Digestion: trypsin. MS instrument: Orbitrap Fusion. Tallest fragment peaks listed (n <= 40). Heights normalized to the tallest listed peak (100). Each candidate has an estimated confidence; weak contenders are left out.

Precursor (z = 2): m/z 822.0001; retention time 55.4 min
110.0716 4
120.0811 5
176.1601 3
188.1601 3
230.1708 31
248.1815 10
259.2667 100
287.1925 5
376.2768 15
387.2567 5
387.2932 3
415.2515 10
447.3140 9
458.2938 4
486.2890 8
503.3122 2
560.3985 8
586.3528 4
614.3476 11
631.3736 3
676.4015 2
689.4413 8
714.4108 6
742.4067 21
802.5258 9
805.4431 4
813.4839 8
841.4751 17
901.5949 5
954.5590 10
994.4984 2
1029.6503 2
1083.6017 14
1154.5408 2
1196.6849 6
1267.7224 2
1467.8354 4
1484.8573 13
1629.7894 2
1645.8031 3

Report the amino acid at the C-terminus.
K (lysine).

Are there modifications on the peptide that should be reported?
Yes, list a TMT 6/10/11-plex tag on the N-terminus and a TMT 6/10/11-plex tag on K11.

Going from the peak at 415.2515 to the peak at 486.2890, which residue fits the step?
For a gap of 71.0375, the match is alanine (A), with residue mass 71.0371.

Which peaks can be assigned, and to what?
376.2768 [y1], 447.3140 [y2], 560.3985 [y3], 689.4413 [y4], 802.5258 [y5], 901.5949 [y6], 1029.6503 [y7], 287.1925 [b1], 415.2515 [b2], 486.2890 [b3], 614.3476 [b4], 742.4067 [b5], 841.4751 [b6], 954.5590 [b7], 1083.6017 [b8], 1196.6849 [b9], 1267.7224 [b10], 387.2567 [a2], 458.2938 [a3], 586.3528 [a4], 714.4108 [a5], 813.4839 [prec-NH3 2+], 230.1708 [tag ion]

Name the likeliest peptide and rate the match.
1. (+229.16)-GQAQQVIELAK(+229.16) (99%)